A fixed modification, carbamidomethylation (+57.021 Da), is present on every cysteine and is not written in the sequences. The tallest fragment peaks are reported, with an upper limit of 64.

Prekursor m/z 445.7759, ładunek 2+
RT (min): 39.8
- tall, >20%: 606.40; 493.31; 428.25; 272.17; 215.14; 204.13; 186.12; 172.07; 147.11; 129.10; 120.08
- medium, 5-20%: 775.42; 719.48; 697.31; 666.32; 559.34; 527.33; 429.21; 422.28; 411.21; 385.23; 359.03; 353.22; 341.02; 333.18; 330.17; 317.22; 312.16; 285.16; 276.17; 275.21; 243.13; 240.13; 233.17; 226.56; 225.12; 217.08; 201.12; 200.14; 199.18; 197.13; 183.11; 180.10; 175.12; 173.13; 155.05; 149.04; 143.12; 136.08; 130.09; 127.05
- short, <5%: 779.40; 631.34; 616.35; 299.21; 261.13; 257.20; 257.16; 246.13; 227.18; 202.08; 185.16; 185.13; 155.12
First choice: GNLIAFKK, 99%
Matched intensity: 35%
Bond coverage: 6 of 7
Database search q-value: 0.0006
Protein: Peptidase family protein (Ferpe_1344, H9UD28)
Protein positions: 42-49
Protein's organism: Fervidobacterium pennivorans
Neutral mass: 889.537 Da
Order not shown by the fragments: G1-N2
Annotated peaks: {"147.11": "y1", "275.21": "y2", "422.28": "y3", "493.31": "y4", "606.40": "y5", "719.48": "y6", "172.07": "b2", "285.16": "b3", "616.35": "b6", "129.10": "y1-H2O", "130.09": "y1-NH3", "257.20": "y2-H2O", "155.05": "b2-NH3", "257.16": "a3", "120.08": "imm(F)"}

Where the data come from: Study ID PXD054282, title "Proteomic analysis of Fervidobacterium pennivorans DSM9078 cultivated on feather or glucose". The sample was obtained from Fervidobacterium pennivorans DSM 9078. Sample conditions: strain: DSM 9078; genome: CP003260. The protein sample was treated with trypsin for digestion. MS instrument: Orbitrap Exploris 480.